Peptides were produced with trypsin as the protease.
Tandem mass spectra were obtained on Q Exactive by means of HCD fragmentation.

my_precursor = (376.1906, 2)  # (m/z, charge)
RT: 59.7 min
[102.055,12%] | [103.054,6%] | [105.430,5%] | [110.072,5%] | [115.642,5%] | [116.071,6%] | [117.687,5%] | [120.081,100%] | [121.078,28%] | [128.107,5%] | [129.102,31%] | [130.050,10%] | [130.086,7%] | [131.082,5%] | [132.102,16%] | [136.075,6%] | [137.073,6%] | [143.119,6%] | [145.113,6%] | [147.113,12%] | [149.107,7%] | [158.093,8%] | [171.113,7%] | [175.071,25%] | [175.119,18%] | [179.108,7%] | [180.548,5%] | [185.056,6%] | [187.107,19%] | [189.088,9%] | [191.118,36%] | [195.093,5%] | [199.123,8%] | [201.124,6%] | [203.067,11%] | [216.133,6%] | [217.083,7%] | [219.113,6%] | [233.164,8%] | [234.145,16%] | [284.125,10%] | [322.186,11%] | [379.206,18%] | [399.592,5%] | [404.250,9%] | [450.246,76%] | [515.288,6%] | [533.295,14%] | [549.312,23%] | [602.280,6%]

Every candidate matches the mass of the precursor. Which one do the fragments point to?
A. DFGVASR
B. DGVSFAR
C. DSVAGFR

(C)
Counting the matched b and y ions gives 1 for A, 1 for B and 6 for C.

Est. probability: 0.98
Explained peaks: 120.081 (imm F) | 143.119 (internal-VA-CO) | 158.093 (y1-NH3) | 171.113 (internal-VA) | 175.071 (a2) | 175.119 (y1) | 185.056 (b2-H2O) | 187.107 (internal-SV) | 203.067 (b2) | 284.125 (b3-H2O) | 322.186 (y2) | 379.206 (y3) | 450.246 (y4) | 549.312 (y5)